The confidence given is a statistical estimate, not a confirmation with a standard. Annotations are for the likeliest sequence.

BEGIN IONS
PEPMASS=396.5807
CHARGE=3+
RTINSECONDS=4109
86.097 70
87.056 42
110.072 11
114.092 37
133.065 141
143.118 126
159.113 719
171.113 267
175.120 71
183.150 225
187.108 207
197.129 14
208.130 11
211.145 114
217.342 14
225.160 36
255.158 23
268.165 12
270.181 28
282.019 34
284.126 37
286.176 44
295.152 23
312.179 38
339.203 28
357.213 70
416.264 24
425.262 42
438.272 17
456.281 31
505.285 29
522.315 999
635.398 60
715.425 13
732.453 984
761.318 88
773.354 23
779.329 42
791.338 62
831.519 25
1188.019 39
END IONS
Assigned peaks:
86.097  L/I immonium
110.072  H immonium
143.118  internal VA-CO
159.113  a2
171.113  internal VA
175.120  y1
183.150  internal PL-CO
187.108  b2
197.129  internal VP
211.145  internal PL
268.165  b3-H2O
270.181  internal VVA
286.176  b3
295.152  y2-NH3
312.179  y2
339.203  b4-H2O
357.213  b4
416.264  y7^2+
425.262  y3
438.272  b5-H2O
456.281  b5
505.285  y4-NH3
522.315  y4
635.398  y5
715.425  y6-NH3
732.453  y6
831.519  y7
Top hit: SVVAVPLPLHR 99%
Calculated mass: 1186.7186 Da
Precursor mass error: +1.4 ppm
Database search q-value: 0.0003
Residues whose order the peaks leave open: S1-V2

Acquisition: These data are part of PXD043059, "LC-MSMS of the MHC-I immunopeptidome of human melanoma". Source species: Homo sapiens. Conditions of this sample: extract: MHC class I immunoprecipitated peptides. The spectra come from peptides that were not subjected to protease digestion. Data were collected on orbitrap.